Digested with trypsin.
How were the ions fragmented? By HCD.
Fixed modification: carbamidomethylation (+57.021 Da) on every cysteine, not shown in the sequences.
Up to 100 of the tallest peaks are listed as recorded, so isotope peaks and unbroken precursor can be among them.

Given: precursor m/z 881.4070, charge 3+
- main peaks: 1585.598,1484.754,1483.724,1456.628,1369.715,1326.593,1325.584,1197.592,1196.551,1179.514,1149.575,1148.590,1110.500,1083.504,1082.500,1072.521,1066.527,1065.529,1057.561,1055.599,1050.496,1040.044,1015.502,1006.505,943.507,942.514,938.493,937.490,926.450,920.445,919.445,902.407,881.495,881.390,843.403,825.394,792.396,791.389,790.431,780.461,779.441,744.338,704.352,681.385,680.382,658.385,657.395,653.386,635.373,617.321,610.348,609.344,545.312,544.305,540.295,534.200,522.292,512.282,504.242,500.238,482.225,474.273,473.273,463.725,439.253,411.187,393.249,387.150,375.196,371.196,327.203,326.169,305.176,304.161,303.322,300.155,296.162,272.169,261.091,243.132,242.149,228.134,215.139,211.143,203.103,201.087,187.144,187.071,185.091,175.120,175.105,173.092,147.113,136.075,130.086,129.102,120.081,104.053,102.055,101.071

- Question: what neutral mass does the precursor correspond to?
  From (m/z − 1.00728) × 3 we get 2641.199 Da.

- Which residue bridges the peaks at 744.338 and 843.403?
  A gap of 99.065 fits valine (V), residue mass 99.068.

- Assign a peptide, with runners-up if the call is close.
  TTEDSPLVTLEMENYQSSIEAER
Estimated probability: 99%

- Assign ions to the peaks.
  y7 at 791.39, y8 at 919.45, imm(Y) at 136.08, y6 at 704.35, y10 at 1196.55, y9 at 1082.50, int(PLVTLE) at 653.39, y4 at 504.24, y8 13C at 920.45, b8 at 843.40, y5-H2O++ at 300.16, y7 13C at 792.40, b9-H2O at 926.45, y11 at 1325.58, b8-H2O at 825.39, imm(Q) at 101.07, y9 13C at 1083.50, y1 at 175.12, y3 at 375.20, y11 13C at 1326.59, b2 at 203.10, y17++ at 1006.51, y8-NH3 at 902.41, b10 at 1057.56, y5 at 617.32, y12 at 1456.63, y2 at 304.16, a2 at 175.11, b7 at 744.34, b2-H2O at 185.09, y10-NH3 at 1179.51, imm(M) at 104.05, imm(E) at 102.06, b5 at 534.20

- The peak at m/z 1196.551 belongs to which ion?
  m/z 1196.551 = y10; the last 10 residues (NYQSSIEAER), charge 1+.

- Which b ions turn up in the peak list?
  b2, b5, b7, b8 and b10.

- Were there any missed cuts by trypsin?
  None present.